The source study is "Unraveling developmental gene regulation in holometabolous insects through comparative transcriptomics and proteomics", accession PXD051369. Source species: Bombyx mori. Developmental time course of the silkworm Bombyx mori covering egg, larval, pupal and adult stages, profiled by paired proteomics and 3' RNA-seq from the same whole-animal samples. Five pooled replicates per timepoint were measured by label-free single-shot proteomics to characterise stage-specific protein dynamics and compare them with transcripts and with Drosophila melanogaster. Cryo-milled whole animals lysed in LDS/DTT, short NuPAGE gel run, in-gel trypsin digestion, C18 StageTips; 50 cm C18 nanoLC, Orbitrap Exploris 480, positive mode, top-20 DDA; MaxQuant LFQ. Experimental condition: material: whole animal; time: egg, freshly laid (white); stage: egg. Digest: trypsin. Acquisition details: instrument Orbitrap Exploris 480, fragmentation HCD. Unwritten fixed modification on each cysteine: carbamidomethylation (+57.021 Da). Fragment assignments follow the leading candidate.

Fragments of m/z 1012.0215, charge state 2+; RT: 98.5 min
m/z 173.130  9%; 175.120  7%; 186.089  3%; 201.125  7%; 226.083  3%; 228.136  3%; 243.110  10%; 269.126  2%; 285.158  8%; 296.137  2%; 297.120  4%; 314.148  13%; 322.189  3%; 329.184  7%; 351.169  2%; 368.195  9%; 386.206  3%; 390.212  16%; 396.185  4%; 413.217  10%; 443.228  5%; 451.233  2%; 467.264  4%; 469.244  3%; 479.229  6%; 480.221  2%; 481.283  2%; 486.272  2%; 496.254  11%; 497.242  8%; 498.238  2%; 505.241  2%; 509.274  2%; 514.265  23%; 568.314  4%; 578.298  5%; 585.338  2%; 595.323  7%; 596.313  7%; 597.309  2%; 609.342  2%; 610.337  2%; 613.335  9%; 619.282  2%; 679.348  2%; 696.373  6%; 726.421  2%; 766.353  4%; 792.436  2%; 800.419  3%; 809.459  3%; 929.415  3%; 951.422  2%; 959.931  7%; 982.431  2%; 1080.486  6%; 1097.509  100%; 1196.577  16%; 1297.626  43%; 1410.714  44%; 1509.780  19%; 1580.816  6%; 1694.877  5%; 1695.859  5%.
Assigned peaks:
- y_1, 175.120
- y_3, 390.212
- y_4, 505.241
- y_5, 619.282
- y_6, 766.353
- y_7, 929.415
- y_9, 1097.509
- y_10, 1196.577
- y_11, 1297.626
- y_12, 1410.714
- y_13, 1509.780
- y_14, 1580.816
- b_2, 201.125
- b_3, 329.184
- b_4, 443.228
- b_5, 514.265
- b_6, 613.335
- b_7, 726.421
- y_9-NH3, 1080.486
- b_5-H2O, 496.254
- b_5-NH3, 497.242
- b_6-H2O, 595.323
- b_6-NH3, 596.313
- b_8-H2O, 809.459
- a_2, 173.130
- a_5, 486.272
- a_6, 585.338
- NA internal, 186.089
- VQ internal, 228.136
- QN internal, 243.110
- NAV internal, 285.158
- QNA internal, 314.148
- VQNA internal, 413.217
- PAYF internal, 479.229
Best candidate: TVQNAVITVPAYFNDSQR, 0.99
Formula: C89H139N25O29
Theoretical neutral mass: 2022.0171 Da
Mass error: +5.6 ppm
Protein's organism: Bombyx mori
Observed mass: 2022.028 Da